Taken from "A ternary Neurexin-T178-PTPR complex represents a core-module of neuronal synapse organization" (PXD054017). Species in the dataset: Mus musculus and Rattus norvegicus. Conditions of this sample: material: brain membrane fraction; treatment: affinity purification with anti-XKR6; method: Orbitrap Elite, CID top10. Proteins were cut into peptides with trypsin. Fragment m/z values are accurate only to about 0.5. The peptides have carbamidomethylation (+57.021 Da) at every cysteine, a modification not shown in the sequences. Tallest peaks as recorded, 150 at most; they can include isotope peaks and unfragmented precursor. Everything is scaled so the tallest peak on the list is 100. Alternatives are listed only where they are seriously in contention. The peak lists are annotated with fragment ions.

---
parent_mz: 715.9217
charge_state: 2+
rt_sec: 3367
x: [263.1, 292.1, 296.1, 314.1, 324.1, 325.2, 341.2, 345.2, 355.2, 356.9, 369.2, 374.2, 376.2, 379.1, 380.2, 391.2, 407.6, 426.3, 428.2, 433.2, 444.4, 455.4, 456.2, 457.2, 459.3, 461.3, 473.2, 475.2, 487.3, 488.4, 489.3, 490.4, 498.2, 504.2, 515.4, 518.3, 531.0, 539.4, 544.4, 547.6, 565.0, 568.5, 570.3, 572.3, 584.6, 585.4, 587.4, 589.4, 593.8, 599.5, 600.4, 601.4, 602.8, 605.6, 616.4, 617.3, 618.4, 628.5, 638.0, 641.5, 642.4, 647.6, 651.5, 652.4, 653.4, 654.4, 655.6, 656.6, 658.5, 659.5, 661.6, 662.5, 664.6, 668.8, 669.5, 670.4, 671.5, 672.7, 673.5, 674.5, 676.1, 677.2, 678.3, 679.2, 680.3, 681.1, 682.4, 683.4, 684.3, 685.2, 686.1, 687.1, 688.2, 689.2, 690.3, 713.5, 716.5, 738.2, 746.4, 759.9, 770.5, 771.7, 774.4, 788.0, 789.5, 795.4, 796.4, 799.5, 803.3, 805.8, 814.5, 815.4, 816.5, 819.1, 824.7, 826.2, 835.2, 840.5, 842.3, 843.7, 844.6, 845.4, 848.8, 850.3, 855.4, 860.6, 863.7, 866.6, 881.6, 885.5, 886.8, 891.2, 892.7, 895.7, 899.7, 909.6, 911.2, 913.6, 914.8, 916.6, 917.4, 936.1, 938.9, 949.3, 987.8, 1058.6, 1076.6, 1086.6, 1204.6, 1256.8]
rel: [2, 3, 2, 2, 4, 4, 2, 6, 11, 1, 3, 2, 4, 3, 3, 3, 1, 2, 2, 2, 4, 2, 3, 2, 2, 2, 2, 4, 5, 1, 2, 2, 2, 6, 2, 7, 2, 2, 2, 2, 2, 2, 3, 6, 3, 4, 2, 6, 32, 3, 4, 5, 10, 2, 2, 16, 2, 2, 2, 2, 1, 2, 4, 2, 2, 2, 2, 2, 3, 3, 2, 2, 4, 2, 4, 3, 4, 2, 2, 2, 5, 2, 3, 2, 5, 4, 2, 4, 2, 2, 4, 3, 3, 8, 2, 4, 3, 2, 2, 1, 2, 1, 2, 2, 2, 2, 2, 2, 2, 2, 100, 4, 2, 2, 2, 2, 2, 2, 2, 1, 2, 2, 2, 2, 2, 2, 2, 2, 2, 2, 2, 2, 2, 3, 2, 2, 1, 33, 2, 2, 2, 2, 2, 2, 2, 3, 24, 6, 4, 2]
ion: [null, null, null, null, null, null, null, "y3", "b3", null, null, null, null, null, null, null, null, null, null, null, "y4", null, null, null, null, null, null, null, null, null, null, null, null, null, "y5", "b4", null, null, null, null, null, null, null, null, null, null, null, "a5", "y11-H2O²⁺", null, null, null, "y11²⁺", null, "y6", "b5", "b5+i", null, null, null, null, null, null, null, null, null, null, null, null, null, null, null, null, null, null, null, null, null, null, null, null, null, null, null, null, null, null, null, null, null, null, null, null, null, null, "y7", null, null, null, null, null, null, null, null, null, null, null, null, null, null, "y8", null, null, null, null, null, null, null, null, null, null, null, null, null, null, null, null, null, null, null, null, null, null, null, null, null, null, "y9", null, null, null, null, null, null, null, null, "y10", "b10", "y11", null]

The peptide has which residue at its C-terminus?
R (arginine).

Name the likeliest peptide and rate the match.
ILQYVTPTAVGIR, probability 99%